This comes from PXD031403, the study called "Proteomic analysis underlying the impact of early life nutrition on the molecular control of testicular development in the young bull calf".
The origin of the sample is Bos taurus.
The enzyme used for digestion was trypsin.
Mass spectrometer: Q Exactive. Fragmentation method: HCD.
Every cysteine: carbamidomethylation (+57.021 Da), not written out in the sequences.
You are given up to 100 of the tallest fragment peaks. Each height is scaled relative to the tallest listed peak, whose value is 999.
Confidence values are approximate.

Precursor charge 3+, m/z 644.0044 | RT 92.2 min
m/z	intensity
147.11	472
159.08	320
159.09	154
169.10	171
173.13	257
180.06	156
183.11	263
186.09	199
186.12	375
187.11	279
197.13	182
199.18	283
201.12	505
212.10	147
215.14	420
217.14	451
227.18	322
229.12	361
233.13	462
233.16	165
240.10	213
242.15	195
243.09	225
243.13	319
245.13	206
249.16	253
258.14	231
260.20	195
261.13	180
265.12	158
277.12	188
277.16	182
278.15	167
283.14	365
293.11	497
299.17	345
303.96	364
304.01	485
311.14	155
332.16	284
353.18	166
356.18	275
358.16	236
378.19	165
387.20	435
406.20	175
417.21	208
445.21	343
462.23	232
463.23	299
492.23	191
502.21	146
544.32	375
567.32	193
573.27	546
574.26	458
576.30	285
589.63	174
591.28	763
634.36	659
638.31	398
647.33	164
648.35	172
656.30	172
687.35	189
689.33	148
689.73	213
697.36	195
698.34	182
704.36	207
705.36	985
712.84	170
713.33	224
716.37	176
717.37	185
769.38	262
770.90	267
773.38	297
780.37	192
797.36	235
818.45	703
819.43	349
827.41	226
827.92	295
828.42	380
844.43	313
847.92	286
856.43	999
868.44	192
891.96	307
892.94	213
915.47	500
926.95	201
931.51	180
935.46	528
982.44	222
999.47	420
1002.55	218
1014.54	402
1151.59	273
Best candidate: LDELNQTGQILLEQMGK
Reliability: confident, 99%
Could also be: none
Elemental formula: C82H140N22O29S
Mass error: +1.9 ppm
Protein: Utrophin (UTRN, A0AAA9TJR2)
Species: Bos taurus
Neutral mass: 1928.991 Da
Peak labels: 147.11 y1, 186.12 y2-H2O, 187.11 y2-NH3, 201.12 a2, 229.12 b2, 353.18 y6²⁺, 358.16 b3, 463.23 y4, 574.26 y5-H2O, 687.35 y6-H2O, 705.36 y6, 713.33 b6, 797.36 b7-NH3, 818.45 y7, 931.51 y8, 982.44 b9-NH3, 999.47 b9